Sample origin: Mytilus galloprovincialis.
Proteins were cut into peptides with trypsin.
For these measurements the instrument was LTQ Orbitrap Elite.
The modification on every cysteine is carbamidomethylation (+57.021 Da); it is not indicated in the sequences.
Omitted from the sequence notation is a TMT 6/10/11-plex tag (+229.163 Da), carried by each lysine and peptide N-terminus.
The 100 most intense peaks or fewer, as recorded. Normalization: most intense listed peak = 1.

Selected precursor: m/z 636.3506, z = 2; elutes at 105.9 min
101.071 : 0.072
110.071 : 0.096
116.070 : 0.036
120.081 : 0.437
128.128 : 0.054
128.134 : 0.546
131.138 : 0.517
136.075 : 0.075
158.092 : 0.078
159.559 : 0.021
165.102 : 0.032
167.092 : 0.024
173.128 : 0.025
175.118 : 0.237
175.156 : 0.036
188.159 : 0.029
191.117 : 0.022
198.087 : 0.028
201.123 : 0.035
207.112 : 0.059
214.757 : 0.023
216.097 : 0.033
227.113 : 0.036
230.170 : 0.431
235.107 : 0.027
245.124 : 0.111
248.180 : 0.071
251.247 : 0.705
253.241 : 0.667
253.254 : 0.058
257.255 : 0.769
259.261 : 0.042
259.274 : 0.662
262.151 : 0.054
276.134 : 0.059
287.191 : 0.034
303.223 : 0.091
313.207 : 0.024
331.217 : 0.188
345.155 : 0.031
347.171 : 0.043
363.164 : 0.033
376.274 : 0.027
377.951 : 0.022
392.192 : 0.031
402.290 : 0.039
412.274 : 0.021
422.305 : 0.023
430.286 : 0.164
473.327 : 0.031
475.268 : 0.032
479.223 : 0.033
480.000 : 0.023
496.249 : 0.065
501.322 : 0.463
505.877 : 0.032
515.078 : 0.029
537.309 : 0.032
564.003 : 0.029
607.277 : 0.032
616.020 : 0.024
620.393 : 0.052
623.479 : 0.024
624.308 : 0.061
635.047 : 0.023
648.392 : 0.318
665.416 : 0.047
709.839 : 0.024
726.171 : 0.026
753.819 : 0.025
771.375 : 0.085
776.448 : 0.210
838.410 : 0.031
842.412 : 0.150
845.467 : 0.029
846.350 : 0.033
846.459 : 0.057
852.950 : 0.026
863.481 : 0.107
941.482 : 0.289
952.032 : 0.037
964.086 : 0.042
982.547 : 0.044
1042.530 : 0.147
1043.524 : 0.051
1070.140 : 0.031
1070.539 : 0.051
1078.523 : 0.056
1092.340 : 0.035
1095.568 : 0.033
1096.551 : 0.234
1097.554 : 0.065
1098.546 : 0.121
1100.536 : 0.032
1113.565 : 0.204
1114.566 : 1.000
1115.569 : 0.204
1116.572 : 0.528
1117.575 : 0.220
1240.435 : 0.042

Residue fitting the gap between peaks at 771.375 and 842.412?
A residue mass of 71.037, that of alanine (A), matches the observed gap of 71.037.

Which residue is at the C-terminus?
Arginine [R].

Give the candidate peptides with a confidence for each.
TVAFQSFSR (0.99)

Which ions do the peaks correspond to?
immonium Q at 101.07; immonium F at 120.08; reporter at 128.13; reporter at 128.13; reporter at 131.14; y1-NH3 at 158.09; y1 at 175.12; tag ion at 230.17; y2-NH3 at 245.12; y2 at 262.15; a1 at 303.22; b1 at 331.22; int FQS-H2O at 345.16; int AFQ at 347.17; int FQS at 363.16; y3-NH3 at 392.19; a2 at 402.29; b2-H2O at 412.27; b2 at 430.29; a3 at 473.33; y4-NH3 at 479.22; y4 at 496.25; b3 at 501.32; y5-NH3 at 607.28; a4 at 620.39; y5 at 624.31; b4 at 648.39; y6 at 771.38; b5 at 776.45; y7 at 842.41; b6-H2O at 845.47; b6-NH3 at 846.46; b6 at 863.48; y8 at 941.48